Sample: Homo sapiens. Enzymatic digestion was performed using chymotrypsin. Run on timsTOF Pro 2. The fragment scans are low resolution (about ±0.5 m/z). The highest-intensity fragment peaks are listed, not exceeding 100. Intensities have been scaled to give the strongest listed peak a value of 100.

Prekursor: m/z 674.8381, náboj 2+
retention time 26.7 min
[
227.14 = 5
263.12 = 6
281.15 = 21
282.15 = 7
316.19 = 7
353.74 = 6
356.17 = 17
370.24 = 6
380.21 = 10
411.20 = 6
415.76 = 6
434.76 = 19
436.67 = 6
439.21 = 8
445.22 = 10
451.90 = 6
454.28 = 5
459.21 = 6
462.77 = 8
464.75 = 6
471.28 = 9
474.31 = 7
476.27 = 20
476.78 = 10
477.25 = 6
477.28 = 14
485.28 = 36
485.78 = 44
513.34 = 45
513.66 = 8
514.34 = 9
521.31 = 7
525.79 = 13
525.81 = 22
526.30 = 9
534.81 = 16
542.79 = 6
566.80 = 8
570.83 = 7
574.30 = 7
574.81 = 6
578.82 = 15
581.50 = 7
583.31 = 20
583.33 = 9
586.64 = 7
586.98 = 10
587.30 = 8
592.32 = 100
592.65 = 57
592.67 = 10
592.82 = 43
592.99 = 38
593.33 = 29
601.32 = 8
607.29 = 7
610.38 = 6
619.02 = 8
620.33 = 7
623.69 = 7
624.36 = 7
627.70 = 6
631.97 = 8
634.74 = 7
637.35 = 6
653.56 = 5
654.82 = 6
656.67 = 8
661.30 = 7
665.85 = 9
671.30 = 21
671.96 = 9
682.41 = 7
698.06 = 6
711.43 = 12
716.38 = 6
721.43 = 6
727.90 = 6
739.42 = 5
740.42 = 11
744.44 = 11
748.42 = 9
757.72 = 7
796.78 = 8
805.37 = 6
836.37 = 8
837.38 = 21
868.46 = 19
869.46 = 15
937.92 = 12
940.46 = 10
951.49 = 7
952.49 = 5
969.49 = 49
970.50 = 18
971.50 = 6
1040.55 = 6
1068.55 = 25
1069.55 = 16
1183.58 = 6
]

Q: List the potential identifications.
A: VGRSLPEETVDF (0.99)

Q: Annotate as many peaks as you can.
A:
  592.65 b11^2
  969.49 b9
  513.34 b5
  485.28 a5 or b9^2
  593.33 b6-NH3
  1068.55 b10
  281.15 y2
  434.76 b8^2
  868.46 b8
  970.50 b9+i
  534.81 b10^2
  1069.55 b10+i
  711.43 a7
  380.21 y3
  665.85 prec-H2O^2
  836.37 y7
  951.49 b9-H2O
  721.43 b7-H2O
  1040.55 a10
  1183.58 b11
  263.12 y2-H2O
  739.42 b7

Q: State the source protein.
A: Sulfotransferase 1A1 (SULT1A1, P50225), residues 211 to 222.

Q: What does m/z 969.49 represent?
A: The annotation at m/z 969.49 is b9, which stands for the first 9 residues (VGRSLPEET), charge 1+.

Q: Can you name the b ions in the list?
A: b5, b7, b8, b9, b10 and b11.